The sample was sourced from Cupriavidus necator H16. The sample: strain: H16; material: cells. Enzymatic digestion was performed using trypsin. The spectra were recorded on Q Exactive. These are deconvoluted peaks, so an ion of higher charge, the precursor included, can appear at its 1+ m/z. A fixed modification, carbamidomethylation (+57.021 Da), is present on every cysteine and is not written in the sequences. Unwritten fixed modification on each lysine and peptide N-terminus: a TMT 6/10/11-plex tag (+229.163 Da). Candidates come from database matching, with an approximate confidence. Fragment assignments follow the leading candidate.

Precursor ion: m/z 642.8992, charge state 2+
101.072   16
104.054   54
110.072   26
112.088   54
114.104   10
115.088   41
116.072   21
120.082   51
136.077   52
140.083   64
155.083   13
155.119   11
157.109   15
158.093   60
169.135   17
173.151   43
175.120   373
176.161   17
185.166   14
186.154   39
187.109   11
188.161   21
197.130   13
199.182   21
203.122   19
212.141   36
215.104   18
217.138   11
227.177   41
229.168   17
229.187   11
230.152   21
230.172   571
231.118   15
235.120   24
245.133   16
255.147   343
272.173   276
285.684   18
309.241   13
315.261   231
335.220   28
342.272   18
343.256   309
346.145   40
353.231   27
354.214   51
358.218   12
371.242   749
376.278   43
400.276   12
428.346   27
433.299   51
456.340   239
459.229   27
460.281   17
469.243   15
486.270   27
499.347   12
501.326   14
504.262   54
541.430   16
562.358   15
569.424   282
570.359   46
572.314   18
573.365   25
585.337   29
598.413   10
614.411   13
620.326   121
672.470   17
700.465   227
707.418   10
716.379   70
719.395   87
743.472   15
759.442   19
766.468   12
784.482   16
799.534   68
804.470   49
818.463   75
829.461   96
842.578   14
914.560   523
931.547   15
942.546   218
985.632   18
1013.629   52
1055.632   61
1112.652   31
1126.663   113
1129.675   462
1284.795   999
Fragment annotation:
* 175.120 = y1+ +R
* 272.173 = y2+ +P
* 371.242 = y3+ +V
* 486.270 = y4+ +D
* 585.337 = y5+ +V
* 716.379 = y6+ +M
* 829.461 = y7+ +L
* 942.546 = y8+ +L
* 343.256 = b1+ +I
* 456.340 = b2+ +L
* 569.424 = b3+ +L
* 700.465 = b4+ +M
* 799.534 = b5+ +V
* 914.560 = b6+ +D
* 1013.629 = b7+ +V
* 157.109 = y1-H2O+
* 158.093 = y1-NH3+
* 255.147 = y2-NH3+
* 353.231 = y3-H2O+
* 354.214 = y3-NH3+
* 469.243 = y4-NH3+
* 315.261 = a1+
* 428.346 = a2+
* 541.430 = a3+
* 672.470 = a4+
* 985.632 = a7+
* 1284.795 = p+
* 169.135 = int VP-CO
* 187.109 = int VD-CO
* 197.130 = int VP
* 199.182 = int LL-CO
* 203.122 = int MV-CO
* 215.104 = int VD
* 217.138 = int LM-CO
* 227.177 = int LL
* 231.118 = int MV
* 245.133 = int LM
* 346.145 = int MVD
* 358.218 = int LLM
* 459.229 = int LMVD
* 104.054 = immonium M
* 112.088 = immonium R-NH3
* 230.172 = intact tag
Possible identities:
- ILLMVDVPR [firm]
Calculated monoisotopic mass: 1283.7838 Da
Precursor mass error: +0.0 ppm
Intensity explained: 75%
Bond coverage: 8 of 8
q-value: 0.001
From protein: Conserved hypothetical membrane protein (H16_B0060, Q0K558)
Residues the ladder does not order: none